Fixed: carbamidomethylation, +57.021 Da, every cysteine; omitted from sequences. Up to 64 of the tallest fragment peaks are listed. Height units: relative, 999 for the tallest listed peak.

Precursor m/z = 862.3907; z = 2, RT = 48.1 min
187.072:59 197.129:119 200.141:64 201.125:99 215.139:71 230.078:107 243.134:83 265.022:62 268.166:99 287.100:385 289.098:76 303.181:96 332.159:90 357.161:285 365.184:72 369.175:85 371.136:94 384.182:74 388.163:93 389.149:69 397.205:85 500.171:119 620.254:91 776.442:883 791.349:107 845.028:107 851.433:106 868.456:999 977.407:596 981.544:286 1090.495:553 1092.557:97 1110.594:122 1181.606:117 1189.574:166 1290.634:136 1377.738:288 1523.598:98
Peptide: DNGFTVLDACQVNDR
Estimated confidence: near certain
Theoretical neutral mass: 1722.7631 Da | Share of listed intensity explained: 30% | Order taken from the database: D1-N2, D8-A9, C10-R15
Explained peaks:
- b2, 230.08
- b3, 287.10
- int. CQV, 388.16
- y6, 791.35
- y8, 977.41
- y9, 1090.50
- y10, 1189.57
- y11, 1290.63

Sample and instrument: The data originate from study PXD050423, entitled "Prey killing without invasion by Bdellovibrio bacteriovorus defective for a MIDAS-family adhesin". Recorded for this sample: organism: Escherichia coli prey with Bdellovibrio bacteriovorus predator; strain: B. bacteriovorus HD100 Δbd0875 on E. coli S17-1; material: empty bdelloplasts enriched by Percoll gradient; genotype: predator deletion of bd0875 (MIDAS adhesin). Proteolysis was carried out with trypsin. The mass spectrometer used was Q Exactive, with HCD as the fragmentation method.